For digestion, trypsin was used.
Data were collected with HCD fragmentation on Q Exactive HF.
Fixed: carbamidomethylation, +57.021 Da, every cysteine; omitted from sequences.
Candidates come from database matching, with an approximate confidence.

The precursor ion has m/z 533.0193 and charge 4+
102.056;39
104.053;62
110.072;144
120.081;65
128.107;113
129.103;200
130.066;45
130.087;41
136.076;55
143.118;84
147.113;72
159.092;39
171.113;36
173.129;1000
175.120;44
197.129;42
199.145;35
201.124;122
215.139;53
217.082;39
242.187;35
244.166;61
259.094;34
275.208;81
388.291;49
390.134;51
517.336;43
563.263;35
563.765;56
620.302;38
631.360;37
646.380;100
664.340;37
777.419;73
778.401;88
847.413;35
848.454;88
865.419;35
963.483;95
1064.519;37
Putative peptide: SIGLIHQDNSTDAMEEIKK, 0.99
Elemental formula: C89H149N25O33S
Monoisotopic mass: 2128.0470 Da
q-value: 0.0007
Precursor neutral mass: 2128.048 Da
What each peak is: y1 = 147.113, y2 = 275.208, y3 = 388.291, y4 = 517.336, y5 = 646.380, y6 = 777.419, y7 = 848.454, y8 = 963.483, b2 = 201.124, y1-H2O = 129.103, y1-NH3 = 130.087, a2 = 173.129, internal IG-CO = 143.118, internal IG = 171.113, internal TD = 217.082, internal IK = 242.187, internal EE = 259.094, internal MEE = 390.134, imm(E) = 102.056, imm(M) = 104.053, imm(H) = 110.072